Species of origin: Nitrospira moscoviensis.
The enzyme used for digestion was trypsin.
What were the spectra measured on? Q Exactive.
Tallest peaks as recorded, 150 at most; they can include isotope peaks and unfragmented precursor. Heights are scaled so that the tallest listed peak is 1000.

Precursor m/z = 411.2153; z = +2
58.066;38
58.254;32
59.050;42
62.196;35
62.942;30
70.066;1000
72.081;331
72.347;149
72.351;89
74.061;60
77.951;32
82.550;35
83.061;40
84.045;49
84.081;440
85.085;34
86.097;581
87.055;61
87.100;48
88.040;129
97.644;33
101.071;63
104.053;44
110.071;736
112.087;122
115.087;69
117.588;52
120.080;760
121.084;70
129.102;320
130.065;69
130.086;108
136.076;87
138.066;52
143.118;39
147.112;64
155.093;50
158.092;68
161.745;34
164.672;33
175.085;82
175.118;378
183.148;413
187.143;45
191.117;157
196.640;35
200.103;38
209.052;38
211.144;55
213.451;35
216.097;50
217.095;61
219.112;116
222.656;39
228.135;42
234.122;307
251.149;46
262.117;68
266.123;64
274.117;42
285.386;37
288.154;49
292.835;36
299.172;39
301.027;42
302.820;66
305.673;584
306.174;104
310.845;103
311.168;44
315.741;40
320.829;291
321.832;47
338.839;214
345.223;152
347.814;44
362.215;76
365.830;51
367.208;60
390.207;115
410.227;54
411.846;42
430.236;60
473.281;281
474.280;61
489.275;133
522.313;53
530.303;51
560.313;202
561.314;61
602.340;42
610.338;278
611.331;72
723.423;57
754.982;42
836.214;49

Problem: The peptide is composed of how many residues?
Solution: Length: 7 residues.

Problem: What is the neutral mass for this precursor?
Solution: The calculation (m/z − 1.00728) × 2 returns 820.416 Da.

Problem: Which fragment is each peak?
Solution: 175.118: y1 +R, 390.207: y3 +SQ, 489.275: y4 +V, 560.313: y5 +A, 262.117: b2 +NF, 158.092: y1-NH3, 87.055: a1, 234.122: a2, 72.081: Imm-V, 84.045: Imm-Q-NH3, 101.071: Imm-Q, 112.087: Imm-R-NH3, 120.080: Imm-F, 121.084: Imm-F isotope, 561.314: y5 isotope

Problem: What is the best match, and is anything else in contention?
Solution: NFAVSQR (prob. 0.90)